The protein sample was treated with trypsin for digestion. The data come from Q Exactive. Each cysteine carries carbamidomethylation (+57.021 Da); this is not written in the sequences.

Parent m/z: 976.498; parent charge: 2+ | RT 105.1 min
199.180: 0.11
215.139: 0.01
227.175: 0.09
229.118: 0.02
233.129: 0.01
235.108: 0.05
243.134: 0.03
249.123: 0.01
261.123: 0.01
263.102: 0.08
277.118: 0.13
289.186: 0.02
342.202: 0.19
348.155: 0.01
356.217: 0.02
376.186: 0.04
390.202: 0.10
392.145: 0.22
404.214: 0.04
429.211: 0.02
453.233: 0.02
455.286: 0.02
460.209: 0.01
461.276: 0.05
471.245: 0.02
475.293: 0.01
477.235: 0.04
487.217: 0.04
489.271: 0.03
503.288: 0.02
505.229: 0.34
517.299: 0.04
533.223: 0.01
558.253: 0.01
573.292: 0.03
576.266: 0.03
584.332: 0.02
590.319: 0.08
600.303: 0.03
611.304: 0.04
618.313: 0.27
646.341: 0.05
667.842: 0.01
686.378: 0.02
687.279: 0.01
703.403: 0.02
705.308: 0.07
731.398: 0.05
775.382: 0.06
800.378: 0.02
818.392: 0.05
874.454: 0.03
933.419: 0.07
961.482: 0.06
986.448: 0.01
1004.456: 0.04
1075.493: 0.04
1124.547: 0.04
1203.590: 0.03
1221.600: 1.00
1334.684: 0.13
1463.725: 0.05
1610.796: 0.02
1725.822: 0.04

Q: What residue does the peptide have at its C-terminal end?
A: Residue: lysine (K).

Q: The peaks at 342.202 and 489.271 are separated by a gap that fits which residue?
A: The gap is 147.069, which matches phenylalanine (F), residue mass 147.068.

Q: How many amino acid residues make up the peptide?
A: Number of residues: 17.

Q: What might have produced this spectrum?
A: ILDFEIPYSVEEIDAAK (confidence 99%)

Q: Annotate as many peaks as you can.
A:
m/z 199.180: a2
m/z 215.139: internal EI-CO
m/z 227.175: b2
m/z 229.118: internal LD
m/z 233.129: internal PY-CO
m/z 235.108: internal DF-CO
m/z 243.134: internal EI
m/z 249.123: internal FE-CO
m/z 261.123: internal PY
m/z 263.102: internal DF
m/z 277.118: internal FE
m/z 289.186: y3
m/z 342.202: b3
m/z 348.155: internal PYS
m/z 376.186: internal LDF
m/z 390.202: internal FEI
m/z 392.145: internal DFE
m/z 404.214: y4
m/z 461.276: a4
m/z 471.245: internal VEEI
m/z 489.271: b4
m/z 505.229: internal LDFE
m/z 517.299: y5
m/z 576.266: internal PYSVE
m/z 590.319: a5
m/z 600.303: b5-H2O
m/z 611.304: y11(2+)
m/z 618.313: b5
m/z 646.341: y6
m/z 667.842: y12(2+)
m/z 703.403: a6
m/z 705.308: internal PYSVEE
m/z 731.398: b6
m/z 775.382: y7
m/z 874.454: y8
m/z 961.482: y9
m/z 1124.547: y10
m/z 1203.590: y11-H2O
m/z 1221.600: y11
m/z 1334.684: y12
m/z 1463.725: y13
m/z 1610.796: y14
m/z 1725.822: y15

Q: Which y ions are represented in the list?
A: y3, y4, y5, y6, y7, y8, y9, y10, y11, y12, y13, y14 and y15.

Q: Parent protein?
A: Branched-chain-amino-acid aminotransferase (ilvE, A0A3G8M6S6, Methylocystis rosea), residues 67 to 83.

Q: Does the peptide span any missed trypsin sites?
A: No.